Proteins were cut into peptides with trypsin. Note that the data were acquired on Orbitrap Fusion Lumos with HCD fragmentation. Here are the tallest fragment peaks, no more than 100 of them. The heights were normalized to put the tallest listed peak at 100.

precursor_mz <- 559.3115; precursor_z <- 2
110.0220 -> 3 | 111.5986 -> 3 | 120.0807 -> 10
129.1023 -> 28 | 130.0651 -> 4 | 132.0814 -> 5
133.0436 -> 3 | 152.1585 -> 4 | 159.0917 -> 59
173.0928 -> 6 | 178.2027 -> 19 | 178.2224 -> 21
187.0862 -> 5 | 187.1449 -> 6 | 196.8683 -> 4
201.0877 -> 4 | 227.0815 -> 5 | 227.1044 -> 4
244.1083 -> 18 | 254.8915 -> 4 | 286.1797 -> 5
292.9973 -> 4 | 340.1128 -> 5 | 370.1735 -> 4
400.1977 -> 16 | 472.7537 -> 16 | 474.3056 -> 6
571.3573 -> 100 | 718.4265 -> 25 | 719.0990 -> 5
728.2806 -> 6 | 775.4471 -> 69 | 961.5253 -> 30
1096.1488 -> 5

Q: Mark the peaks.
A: 474.3056 -> y4; 571.3573 -> y5; 286.1797 -> y5^2+; 718.4265 -> y6; 775.4471 -> y7; 961.5253 -> y8; 400.1977 -> b4; 472.7537 -> y8-NH3^2+; 129.1023 -> a2; 244.1083 -> int WG; 120.0807 -> Imm-F; 159.0917 -> Imm-W

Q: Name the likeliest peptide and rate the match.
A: GVWGFPSVLR (99%)

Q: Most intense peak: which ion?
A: That peak, m/z 571.3573, is y5: the last 5 residues (PSVLR), charge 1+.

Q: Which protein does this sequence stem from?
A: Ig-like domain-containing protein (EGK_18625, G7MWV9), residues 199 to 208; it is shared, with other genes numbering 5.

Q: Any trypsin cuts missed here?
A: None.